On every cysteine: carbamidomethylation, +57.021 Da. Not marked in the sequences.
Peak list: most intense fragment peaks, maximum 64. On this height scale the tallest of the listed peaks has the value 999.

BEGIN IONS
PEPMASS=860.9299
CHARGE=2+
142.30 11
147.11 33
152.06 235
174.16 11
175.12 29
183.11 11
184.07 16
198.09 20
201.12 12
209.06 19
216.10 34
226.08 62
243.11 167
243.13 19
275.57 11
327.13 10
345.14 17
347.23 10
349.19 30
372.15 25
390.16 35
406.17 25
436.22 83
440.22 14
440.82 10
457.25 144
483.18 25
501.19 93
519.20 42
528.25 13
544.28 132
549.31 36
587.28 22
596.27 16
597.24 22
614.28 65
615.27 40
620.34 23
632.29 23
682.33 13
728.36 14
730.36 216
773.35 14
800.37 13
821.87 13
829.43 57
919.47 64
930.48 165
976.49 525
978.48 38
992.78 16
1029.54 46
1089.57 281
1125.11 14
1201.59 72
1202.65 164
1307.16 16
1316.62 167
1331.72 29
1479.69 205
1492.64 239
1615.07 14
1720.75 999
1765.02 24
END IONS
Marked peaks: 147.11 -> y(1), 349.19 -> y(3), 436.22 -> y(4), 549.31 -> y(5), 620.34 -> y(6), 919.47 -> y(9), 976.49 -> y(10), 1089.57 -> y(11), 1202.65 -> y(12), 390.16 -> b(4), 519.20 -> b(5), 632.29 -> b(6), 372.15 -> b(4)-H2O, 501.19 -> b(5)-H2O, 614.28 -> b(6)-H2O, 615.27 -> b(6)-NH3, 345.14 -> NTE internal
Peptide call: SSNTELIGNNAALSAMK - almost certain
Monoisotopic mass: 1719.8461 Da
Precursor mass error: -0.5 ppm
From protein: Myosin-1 (myo-1, P02567)
Protein's organism: Caenorhabditis elegans
Precursor neutral mass: 1719.845 Da
Residues the ladder does not order: S1-T4, N9-A11, A15-M16

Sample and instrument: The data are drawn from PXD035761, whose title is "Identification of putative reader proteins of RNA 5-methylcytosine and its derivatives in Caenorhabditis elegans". Material from Caenorhabditis elegans was analysed. Enzymatic digestion was performed using trypsin. The measurements were made on Q Exactive. These are deconvoluted peaks, so an ion of higher charge, the precursor included, can appear at its 1+ m/z.